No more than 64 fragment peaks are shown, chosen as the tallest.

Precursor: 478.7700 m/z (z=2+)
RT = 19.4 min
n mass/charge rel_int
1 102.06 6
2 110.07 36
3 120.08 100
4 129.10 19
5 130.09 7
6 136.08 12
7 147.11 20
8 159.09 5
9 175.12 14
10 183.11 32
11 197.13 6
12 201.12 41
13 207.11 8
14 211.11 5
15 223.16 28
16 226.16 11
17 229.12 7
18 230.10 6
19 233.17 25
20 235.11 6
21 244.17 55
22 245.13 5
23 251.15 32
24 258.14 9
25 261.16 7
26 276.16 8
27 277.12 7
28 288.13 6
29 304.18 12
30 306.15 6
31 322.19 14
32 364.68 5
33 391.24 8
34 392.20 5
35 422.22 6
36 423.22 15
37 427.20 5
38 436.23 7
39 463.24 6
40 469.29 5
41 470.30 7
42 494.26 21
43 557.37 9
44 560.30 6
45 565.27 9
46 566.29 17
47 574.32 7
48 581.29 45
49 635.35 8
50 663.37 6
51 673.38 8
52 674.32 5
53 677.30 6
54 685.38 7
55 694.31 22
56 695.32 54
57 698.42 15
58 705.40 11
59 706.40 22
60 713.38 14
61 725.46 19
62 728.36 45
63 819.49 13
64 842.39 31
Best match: HLAPFFPK - near certain
Formula: C49H69N11O9 | Theoretical neutral mass: 955.5280 Da | Error: -2.6 ppm | Share of listed intensity explained: 41% | From protein: Glycerol-3-phosphate dehydrogenase (VC_A0657, Q9KLT4) | Residues: 378-385 | Measured neutral mass: 955.525 Da | Order not shown by the fragments: P4-F5
Ions assigned:
- 147.11: y1
- 244.17: y2
- 391.24: y3
- 635.35: y5
- 706.40: y6
- 819.49: y7
- 251.15: b2
- 322.19: b3
- 713.38: b6
- 129.10: y1-H2O
- 130.09: y1-NH3
- 226.16: y2-H2O
- 304.18: b3-H2O
- 223.16: a2
- 685.38: a6
- 392.20: internal PFF
- 463.24: internal APFF
- 110.07: Imm-H
- 120.08: Imm-F

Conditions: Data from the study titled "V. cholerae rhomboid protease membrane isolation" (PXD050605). Organism(s): Vibrio cholerae O1 biovar El Tor str. N16961. Sample details: strain: N16961; material: membrane fraction; fraction: gel band 10. The protease used was trypsin. Spectra from Orbitrap Fusion Lumos.